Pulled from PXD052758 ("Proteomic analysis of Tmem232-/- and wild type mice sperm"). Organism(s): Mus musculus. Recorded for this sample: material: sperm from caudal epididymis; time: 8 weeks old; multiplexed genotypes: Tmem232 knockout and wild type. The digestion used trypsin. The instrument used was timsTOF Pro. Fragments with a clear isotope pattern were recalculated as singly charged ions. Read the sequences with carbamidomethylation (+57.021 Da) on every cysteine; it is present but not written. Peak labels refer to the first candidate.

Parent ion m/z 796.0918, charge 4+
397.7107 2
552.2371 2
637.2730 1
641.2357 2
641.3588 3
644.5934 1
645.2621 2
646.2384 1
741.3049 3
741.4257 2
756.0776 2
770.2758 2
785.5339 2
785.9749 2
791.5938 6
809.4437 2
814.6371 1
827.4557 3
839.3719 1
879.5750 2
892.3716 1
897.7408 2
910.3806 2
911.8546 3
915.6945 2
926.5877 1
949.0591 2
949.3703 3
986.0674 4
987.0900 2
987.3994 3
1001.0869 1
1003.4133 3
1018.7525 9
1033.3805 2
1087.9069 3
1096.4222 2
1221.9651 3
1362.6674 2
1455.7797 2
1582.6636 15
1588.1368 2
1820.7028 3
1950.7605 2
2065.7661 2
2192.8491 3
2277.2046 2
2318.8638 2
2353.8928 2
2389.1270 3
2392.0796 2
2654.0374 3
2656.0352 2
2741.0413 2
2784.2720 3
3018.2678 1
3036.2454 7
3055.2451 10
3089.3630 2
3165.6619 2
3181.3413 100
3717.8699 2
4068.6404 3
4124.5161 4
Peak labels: 839.3719 = y7, 1820.7028 = y14, 1096.4222 = y17 2+, 814.6371 = y19 3+, 986.0674 = y25 3+, 641.3588 = b7, 827.4557 = b9, 1087.9069 = y17-NH3 2+, 3036.2454 = y26-NH3, 809.4437 = b9-H2O, 791.5938 = prec-H2O 4+, 3181.3413 = prec
Best candidate: KPITSGGVSYQDQPWHSECFVCVSCSK plus a calcium ion in place of two protons (+37.947 Da), site not determined 40% or anything else 60%
Neutral mass: 3180.338 Da